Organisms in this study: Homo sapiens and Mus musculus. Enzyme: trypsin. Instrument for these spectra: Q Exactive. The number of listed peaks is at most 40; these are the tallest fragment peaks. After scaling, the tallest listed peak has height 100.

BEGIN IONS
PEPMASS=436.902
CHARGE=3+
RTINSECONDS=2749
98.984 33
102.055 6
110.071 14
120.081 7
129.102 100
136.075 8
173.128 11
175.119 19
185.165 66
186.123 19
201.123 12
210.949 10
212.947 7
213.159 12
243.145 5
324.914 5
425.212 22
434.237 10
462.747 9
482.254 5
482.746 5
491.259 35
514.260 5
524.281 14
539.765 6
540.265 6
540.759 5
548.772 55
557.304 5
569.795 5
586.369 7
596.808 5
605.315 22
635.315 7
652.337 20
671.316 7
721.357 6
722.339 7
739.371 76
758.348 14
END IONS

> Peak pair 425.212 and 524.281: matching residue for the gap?
Gap of 99.069 observed, consistent with residue mass 99.068 for valine (V).

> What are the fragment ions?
{"175.12": "y1", "425.21": "y3", "524.28": "y4", "652.34": "y5", "739.37": "y6", "434.24": "y7 2+", "462.75": "y8 2+", "491.26": "y9 2+", "548.77": "y10 2+", "605.32": "y11 2+", "213.16": "b2", "635.32": "y5-NH3", "721.36": "y6-H2O", "722.34": "y6-NH3", "482.25": "y9-H2O 2+", "482.75": "y9-NH3 2+", "539.77": "y10-H2O 2+", "185.17": "a2", "186.12": "internal GK", "243.15": "internal GGK", "136.08": "imm(Y)", "540.27": "y10-H2O 2+ isotope"}

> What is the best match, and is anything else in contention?
- VLDGGKSQVSYR (firm, 99%)

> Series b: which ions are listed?
b2.

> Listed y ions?
y1, y3, y4, y5, y6, y7, y8, y9, y10 and y11.

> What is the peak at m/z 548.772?
It is y10 2+ at m/z 548.772: the last 10 residues (DGGKSQVSYR), charge 2+.